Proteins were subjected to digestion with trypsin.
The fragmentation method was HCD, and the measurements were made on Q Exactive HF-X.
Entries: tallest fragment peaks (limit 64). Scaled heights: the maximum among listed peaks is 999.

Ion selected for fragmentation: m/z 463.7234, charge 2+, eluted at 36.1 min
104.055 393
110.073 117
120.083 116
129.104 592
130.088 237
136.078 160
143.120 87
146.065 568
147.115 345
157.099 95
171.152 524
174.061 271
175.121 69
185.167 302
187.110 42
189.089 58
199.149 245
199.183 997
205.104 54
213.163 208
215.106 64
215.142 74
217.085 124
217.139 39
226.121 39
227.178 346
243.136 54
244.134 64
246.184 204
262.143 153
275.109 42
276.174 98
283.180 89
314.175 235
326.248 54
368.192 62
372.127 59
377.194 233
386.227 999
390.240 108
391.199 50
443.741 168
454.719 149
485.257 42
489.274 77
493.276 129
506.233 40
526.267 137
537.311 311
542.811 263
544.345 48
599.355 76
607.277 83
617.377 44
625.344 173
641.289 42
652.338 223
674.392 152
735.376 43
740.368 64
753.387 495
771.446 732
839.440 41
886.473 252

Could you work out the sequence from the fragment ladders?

The precursor is at m/z 463.7234, its charge is 2+, and its neutral mass is 925.432 Da.

y ladder, read from the C-terminal end, beginning with water plus a proton (19.018):
y1 147.115: +128.097 = K
y2 262.143: +115.028 = D
y3 390.240: +128.097 = K
y4 537.311: +147.071 = F
y5 652.338: +115.027 = D
y6 753.387: +101.049 = T
Subtracting the last y ion from MH+: 173.05 = M with the terminal +42.01

b series read N-terminus first; origin at a proton (1.007):
b1 174.061: +173.054 = M with the terminal +42.01
b2 275.109: +101.048 = T

We match the spectrum to (+42.01)-MTDFKDK, calculated mass 925.422 Da.

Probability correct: 0.99
Fragment matches:
104.055  M immonium
120.083  F immonium
129.104  y1-18
130.088  y1-17
146.065  a1
147.115  y1
174.061  b1
244.134  y2-18
262.143  y2
275.109  b2
368.192  y6-18^2
372.127  b3-18
377.194  y6^2
390.240  y3
391.199  int DFK
454.719  prec-18^2
506.233  int DFKD
537.311  y4
652.338  y5
735.376  y6-18
753.387  y6